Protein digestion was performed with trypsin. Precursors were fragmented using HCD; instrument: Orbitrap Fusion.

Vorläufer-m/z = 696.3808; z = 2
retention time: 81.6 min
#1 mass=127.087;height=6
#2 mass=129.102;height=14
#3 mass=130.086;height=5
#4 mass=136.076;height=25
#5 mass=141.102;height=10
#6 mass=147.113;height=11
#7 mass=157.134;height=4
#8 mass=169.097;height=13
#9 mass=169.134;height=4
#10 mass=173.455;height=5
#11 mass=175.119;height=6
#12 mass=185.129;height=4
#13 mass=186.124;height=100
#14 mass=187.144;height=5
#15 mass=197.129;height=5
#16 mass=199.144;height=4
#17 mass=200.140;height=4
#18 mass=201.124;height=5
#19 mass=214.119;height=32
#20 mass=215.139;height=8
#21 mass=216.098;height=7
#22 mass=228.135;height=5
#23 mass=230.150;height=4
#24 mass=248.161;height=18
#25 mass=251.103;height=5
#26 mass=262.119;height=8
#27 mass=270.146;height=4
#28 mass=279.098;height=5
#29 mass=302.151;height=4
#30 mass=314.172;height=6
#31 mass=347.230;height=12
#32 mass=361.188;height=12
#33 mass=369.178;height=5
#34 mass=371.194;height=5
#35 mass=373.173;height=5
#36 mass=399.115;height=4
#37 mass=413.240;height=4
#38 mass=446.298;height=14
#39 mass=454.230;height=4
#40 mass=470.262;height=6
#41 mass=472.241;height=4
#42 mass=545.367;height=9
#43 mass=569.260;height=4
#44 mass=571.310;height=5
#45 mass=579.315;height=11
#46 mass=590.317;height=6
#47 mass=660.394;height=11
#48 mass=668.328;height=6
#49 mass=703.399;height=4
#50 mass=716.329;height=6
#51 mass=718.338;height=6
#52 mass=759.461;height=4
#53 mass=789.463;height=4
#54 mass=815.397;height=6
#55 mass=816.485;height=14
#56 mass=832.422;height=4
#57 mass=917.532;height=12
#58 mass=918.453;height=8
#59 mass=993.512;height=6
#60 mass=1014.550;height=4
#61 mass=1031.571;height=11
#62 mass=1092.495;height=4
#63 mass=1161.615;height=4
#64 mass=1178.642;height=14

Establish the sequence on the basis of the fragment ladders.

The neutral mass calculated from the precursor m/z 696.3808 and charge 2+ is 1390.747 Da.

For the y series, read from the C-terminus and start from water plus a proton (19.018):
y1 147.113: +128.095 = K
y2 248.161: +101.048 = T
y3 347.230: +99.069 = V
y4 446.298: +99.068 = V
y5 545.367: +99.069 = V
y6 660.394: +115.027 = D
y7 759.461: +99.067 = V
y8 816.485: +57.024 = G
y9 917.532: +101.047 = T
y10 1031.571: +114.039 = N
y11 1178.642: +147.071 = F
Spacing between the final y ion and MH+: 213.11 = tentatively G + R, or N + V, order unknown

b ions in order from the N-terminus, measured from a proton (1.007):
b2 214.119: +213.112 = tentatively G + R, or N + V, order unknown
b3 361.188: +147.069 = F

From these steps alone: [gap 213.112]FNTGVDVVVTK.

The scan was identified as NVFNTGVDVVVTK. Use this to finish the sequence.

The gap of 213.112 is NV, calculated 213.111.
Total: 1390.746 Da calculated, 1390.747 Da from the precursor.

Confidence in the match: very strong
Peak labels: y1 (147.11), y2 (248.16), y3 (347.23), y4 (446.30), y5 (545.37), y6 (660.39), y7 (759.46), y8 (816.49), y9 (917.53), y10 (1031.57), y11 (1178.64), b2 (214.12), b3 (361.19), y1-H2O (129.10), y1-NH3 (130.09), y2-H2O (230.15), y10-NH3 (1014.55), y11-NH3 (1161.62), a2 (186.12), int VV (199.14), int VT (201.12), int NT (216.10), int FN (262.12), int VDV (314.17), int GVDV (371.19), int TGVD (373.17), int VDVV (413.24)